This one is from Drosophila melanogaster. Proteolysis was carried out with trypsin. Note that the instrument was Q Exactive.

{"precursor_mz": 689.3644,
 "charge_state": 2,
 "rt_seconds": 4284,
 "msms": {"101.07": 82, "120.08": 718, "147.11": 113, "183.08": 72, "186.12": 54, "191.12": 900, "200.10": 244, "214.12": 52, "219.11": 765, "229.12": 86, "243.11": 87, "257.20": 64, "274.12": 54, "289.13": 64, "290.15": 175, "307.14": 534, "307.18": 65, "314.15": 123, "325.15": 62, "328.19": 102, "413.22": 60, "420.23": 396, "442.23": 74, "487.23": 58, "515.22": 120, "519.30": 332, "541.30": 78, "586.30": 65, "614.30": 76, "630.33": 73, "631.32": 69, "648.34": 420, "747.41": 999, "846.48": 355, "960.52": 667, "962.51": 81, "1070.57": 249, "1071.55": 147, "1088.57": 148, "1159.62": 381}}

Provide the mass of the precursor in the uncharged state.
With 1.00728 as the proton mass, (m/z − 1.00728) × 2 = 1376.714 Da.

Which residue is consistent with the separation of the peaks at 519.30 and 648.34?
The spacing of 129.04 matches glutamate (E), whose residue mass is 129.04.

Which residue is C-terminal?
It is lysine (K).

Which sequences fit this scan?
AFAQNVVEVLC[Carbamidomethyl]K
Probability: 99%
Alternatives: none close

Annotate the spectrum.
101.07 immonium Q; 120.08 immonium F; 147.11 y1; 186.12 NV-CO internal; 191.12 a2; 200.10 AQ internal; 214.12 NV internal; 219.11 b2; 229.12 VE internal; 243.11 QN internal; 274.12 LC[Carbamidomethyl] internal; 289.13 y2-H2O; 290.15 b3; 307.14 y2; 314.15 AQN internal; 328.19 VVE internal; 413.22 AQNV internal; 420.23 y3; 442.23 NVVE internal; 515.22 b5-NH3; 519.30 y4; 614.30 b6-NH3; 630.33 y5-H2O; 631.32 b6; 648.34 y5; 747.41 y6; 846.48 y7; 960.52 y8; 1070.57 y9-H2O; 1071.55 y9-NH3; 1088.57 y9; 1159.62 y10

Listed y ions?
y1, y2, y3, y4, y5, y6, y7, y8, y9 and y10.

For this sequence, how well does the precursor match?
With a calculated m/z of 689.3634, the error comes to +1.5 ppm.